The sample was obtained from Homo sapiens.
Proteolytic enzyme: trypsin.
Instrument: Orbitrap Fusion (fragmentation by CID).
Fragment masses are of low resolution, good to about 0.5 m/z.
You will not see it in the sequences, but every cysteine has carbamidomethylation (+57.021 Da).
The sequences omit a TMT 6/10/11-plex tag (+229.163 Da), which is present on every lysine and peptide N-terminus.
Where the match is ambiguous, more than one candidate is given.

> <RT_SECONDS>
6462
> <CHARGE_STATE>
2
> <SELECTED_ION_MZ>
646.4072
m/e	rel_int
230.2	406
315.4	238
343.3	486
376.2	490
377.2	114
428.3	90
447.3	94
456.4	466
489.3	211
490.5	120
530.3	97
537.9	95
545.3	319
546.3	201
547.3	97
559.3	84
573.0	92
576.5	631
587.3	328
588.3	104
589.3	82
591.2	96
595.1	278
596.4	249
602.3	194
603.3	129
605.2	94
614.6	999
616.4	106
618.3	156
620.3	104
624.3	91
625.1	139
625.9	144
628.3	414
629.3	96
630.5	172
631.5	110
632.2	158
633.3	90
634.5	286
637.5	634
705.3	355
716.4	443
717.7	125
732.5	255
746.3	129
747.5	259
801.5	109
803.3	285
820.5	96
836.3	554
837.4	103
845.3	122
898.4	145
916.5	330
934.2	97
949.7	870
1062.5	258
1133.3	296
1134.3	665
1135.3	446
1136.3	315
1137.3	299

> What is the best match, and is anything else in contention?
LLMESIK, 99%

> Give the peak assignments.
343.3: b1 | 376.2: y1 | 377.2: y1 isotope | 428.3: a2 | 456.4: b2 | 489.3: y2 | 559.3: a3 or y3-NH3 | 576.5: y3 | 587.3: b3 | 588.3: b3 isotope | 637.5: p-H2O(2+) | 705.3: y4 | 716.4: b4 | 803.3: b5 | 836.3: y5 | 837.4: y5 isotope | 898.4: b6-H2O | 916.5: b6 | 949.7: y6

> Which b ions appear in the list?
b1, b2, b3, b4, b5 and b6.

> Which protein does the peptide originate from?
DNA-directed RNA polymerase I subunit RPA1 (POLR1A, O95602), residues 1349 to 1355.

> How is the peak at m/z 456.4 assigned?
The peak at m/z 456.4 belongs to b2, i.e. the first 2 residues (LL), charge 1+.